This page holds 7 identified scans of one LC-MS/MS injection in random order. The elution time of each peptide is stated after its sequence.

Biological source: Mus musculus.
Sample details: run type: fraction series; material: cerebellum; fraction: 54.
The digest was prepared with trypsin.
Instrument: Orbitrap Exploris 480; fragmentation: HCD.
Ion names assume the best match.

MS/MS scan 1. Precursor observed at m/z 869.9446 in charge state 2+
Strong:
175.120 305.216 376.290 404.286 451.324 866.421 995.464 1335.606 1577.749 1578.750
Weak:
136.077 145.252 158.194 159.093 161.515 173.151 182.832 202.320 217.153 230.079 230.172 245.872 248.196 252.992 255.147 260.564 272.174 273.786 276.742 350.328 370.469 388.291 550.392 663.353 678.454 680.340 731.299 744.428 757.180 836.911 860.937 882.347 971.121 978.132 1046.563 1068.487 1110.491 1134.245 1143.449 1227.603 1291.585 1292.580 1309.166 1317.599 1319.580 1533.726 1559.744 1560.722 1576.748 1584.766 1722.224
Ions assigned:
  175.120 y1 +R
  272.174 y2 +P
  680.340 y6
  866.421 y7 +W
  995.464 y8 +E
  1110.491 y9 +D
  1335.606 y11 +PQ
  404.286 b1 +[TMTpro]-V
  744.428 b4 +PQD
  255.147 y2-NH3
  1317.599 y11-H2O
  376.290 a1
  860.937 precursor-H2O++
  136.077 imm(Y)
  159.093 imm(W)
  305.216 intact tag
Proposed peptides:
1. [TMTpro]-VPQDEWSGYTPR [0.99]
Retention time: 83.5 min

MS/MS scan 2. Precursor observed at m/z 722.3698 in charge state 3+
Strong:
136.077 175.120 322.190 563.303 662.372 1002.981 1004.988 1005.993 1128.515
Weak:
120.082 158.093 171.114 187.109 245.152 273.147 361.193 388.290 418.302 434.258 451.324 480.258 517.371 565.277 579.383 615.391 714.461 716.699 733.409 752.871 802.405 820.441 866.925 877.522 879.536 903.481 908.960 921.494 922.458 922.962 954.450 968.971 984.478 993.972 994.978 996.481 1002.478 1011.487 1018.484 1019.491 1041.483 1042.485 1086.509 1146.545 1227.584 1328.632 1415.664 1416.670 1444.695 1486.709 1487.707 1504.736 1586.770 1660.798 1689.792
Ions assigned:
  175.120 y1 +R
  322.190 y2 +F
  565.277 y4 +NE
  361.193 y5++ +R
  434.258 b1 +[TMTpro]-E
  563.303 b2 +E
  662.372 b3 +V
  733.409 b4 +A
  820.441 b5 +S
  921.494 b6 +T
  922.458 b14++
  158.093 y1-NH3
  954.450 y7-NH3
  1041.483 y8-NH3
  1128.515 y9-NH3
  1227.584 y10-NH3
  1328.632 y11-NH3
  1415.664 y12-NH3
  1486.709 y13-NH3
  903.481 b6-H2O
  716.699 precursor-NH3+++
  171.114 internal-VA
  187.109 internal-VS
  120.082 imm(F)
  136.077 imm(Y)
  922.962 b14++ isotope
  1416.670 y12-NH3 isotope
Proposed peptides:
1. [TMTpro]-EEVASTVSSSYRNEFR [0.99]
Retention time: 78.4 min

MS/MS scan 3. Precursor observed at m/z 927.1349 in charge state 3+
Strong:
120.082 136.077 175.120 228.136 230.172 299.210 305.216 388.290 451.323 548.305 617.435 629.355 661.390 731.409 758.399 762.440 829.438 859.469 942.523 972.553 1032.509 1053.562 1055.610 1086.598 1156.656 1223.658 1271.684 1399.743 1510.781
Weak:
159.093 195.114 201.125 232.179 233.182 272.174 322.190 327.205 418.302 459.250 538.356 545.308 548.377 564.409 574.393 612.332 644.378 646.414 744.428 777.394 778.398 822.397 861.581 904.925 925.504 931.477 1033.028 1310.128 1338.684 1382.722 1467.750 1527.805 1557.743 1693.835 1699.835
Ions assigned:
  175.120 y1 +R
  545.308 y4 +LQE
  644.378 y5 +V
  731.409 y6 +S
  859.469 y7 +Q
  972.553 y8 +L
  1086.598 y9 +N
  1223.658 y10 +H
  612.332 y10++
  1338.684 y11 +D
  548.305 b2 +[TMTpro]-NE
  661.390 b3 +L
  762.440 b4 +T
  925.504 b5 +Y
  1053.562 b6 +Q
  744.428 b4-H2O
  136.077 imm(Y)
  305.216 intact tag
Proposed peptides:
1. [TMTpro]-NELTYQMEQDHNLQSVLQER [0.99]
Retention time: 90.1 min

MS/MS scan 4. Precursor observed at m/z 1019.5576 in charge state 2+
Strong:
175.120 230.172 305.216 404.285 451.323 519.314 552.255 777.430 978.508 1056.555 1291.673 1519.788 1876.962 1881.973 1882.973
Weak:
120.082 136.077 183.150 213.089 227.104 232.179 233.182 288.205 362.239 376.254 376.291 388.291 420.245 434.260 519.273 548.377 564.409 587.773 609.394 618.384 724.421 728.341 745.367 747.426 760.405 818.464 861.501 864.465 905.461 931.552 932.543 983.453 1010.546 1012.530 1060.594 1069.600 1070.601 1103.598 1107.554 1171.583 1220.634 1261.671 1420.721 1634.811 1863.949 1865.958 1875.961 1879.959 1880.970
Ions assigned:
  175.120 y1 +R
  288.205 y2 +I
  777.430 y7
  864.465 y8 +S
  978.508 y9 +N
  1107.554 y10 +E
  1220.634 y11 +L
  1291.673 y12 +A
  1420.721 y13 +E
  1519.788 y14 +V
  1634.811 y15 +D
  404.285 b1 +[TMTpro]-V
  519.314 b2 +D
  618.384 b3 +V
  747.426 b4 +E
  818.464 b5 +A
  931.552 b6 +L
  1060.594 b7 +E
  1261.671 b9 +NS
  376.291 a1
  1010.546 precursor-H2O++
  136.077 imm(Y)
  305.216 intact tag
Proposed peptides:
1. [TMTpro]-VDVEALENSPGATYIR [0.90]
Another precursor seems to contribute: [TMTpro]-GPMYDDPTLPEGWTR (2+), giving y4 519.273, y6 745.367, b6 983.453, y9 1056.555, y10 1171.583
Retention time: 90.9 min

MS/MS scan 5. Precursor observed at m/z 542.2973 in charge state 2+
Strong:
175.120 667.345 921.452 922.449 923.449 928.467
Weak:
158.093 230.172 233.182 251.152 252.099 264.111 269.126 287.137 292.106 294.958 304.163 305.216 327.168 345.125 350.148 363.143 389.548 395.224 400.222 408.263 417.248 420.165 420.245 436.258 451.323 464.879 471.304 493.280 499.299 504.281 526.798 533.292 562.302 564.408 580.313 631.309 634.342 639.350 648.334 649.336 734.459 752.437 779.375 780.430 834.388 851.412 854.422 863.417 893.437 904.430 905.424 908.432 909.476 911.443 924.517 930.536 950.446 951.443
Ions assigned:
  175.120 y1 +R
  304.163 y2 +E
  417.248 y3 +I
  504.281 y4 +S
  648.334 y6 +GS
  436.258 b1 +[TMTpro]-M
  493.280 b2 +G
  580.313 b3 +S
  667.345 b4 +S
  780.430 b5 +I
  909.476 b6 +E
  158.093 y1-NH3
  287.137 y2-NH3
  400.222 y3-NH3
  631.309 y6-NH3
  562.302 b3-H2O
  649.336 b4-H2O
  408.263 a1
  639.350 a4
  752.437 a5
  533.292 precursor-H2O++
  305.216 intact tag
Proposed peptides:
1. [TMTpro]-MGSSIER [0.90]
2. [TMTpro]-MGSSLER [0.10]
These differ only by I and L, which have the same mass.
Retention time: 30.5 min

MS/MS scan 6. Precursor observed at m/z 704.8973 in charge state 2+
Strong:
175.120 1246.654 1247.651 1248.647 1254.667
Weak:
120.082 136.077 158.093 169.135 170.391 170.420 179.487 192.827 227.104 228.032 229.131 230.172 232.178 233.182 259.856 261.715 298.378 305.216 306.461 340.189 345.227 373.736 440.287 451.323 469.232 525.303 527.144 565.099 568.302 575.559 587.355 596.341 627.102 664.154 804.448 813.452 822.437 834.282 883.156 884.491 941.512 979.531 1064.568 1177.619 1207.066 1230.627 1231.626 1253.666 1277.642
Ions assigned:
  175.120 y1 +R
  345.227 y3 +VA
  587.355 y5 +LE
  813.452 y7 +PE
  884.491 y8 +A
  941.512 y9 +G
  525.303 b2 +[TMTpro]-YG
  596.341 b3 +A
  822.437 b5 +PE
  1064.568 b7 +LE
  158.093 y1-NH3
  229.131 y2-NH3
  440.287 a1
  340.189 internal-PEL
  469.232 internal-PELE
  568.302 internal-PELEV
  136.077 imm(Y)
  305.216 intact tag
Proposed peptides:
1. [TMTpro]-YGAPELEVAR [0.99]
Retention time: 76.2 min

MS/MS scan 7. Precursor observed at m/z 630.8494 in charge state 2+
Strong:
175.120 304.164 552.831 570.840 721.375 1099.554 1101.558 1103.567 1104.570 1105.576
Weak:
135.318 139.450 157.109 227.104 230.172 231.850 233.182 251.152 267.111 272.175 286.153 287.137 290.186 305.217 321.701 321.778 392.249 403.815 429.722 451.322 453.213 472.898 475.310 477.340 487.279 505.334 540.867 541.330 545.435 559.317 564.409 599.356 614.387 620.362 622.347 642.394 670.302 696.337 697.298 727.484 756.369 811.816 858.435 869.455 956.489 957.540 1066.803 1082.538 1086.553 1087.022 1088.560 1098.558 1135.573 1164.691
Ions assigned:
  175.120 y1 +R
  304.164 y2 +E
  756.369 y6
  869.455 y7 +I
  392.249 b1 +[TMTpro]-S
  505.334 b2 +I
  642.394 b3 +H
  957.540 b6 +LSD
  157.109 y1-H2O
  286.153 y2-H2O
  287.137 y2-NH3
  477.340 a2
  453.213 internal-HLSD
  305.217 intact tag
Proposed peptides:
1. [TMTpro]-SIHLSDER [0.95]
Retention time: 30.6 min